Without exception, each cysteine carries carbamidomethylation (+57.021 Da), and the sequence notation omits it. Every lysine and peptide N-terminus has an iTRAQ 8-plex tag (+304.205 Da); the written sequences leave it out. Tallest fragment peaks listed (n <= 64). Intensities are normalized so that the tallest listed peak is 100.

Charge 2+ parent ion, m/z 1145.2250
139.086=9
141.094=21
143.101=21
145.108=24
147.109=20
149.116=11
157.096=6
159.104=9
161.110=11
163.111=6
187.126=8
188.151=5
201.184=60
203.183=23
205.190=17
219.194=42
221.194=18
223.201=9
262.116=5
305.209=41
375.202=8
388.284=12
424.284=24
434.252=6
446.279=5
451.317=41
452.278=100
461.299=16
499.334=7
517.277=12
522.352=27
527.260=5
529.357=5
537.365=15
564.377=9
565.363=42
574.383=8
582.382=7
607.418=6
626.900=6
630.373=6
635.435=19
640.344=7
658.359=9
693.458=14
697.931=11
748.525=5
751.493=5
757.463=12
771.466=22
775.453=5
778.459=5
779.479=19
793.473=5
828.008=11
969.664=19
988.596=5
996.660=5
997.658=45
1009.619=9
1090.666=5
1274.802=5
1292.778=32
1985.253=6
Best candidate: FLKPSVGGFLLAK
Est. probability: 99%
Elemental formula: C89[13C]21H181N24[15N]3O24; Monoisotopic mass: 2288.4388 Da; Cleavages seen: 9 of 12; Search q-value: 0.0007; Source protein: Phosphoglycerate kinase (PGK1, Q9M7P7); Location: 205-217; Protein's organism: Phaeodactylum tricornutum; Order not shown by the fragments: P4-V6
Labelled peaks:
int VG	157.10
int GGF	262.12
intact tag	305.21
int GGFL	375.20
a1	424.28
y1	451.32
b1	452.28
y2	522.35
a2	537.37
b2	565.36
y3	635.44
b8^2+	697.93
y4	748.53
b9^2+	771.47
b10^2+	828.01
a3	969.66
b3	997.66
y7	1009.62
y10	1292.78

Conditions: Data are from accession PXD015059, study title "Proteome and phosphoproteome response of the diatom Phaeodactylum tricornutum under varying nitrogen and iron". Taxon: Phaeodactylum tricornutum. Experimental condition: material: cells. The protease used was trypsin. Instrument used: LTQ Orbitrap Velos.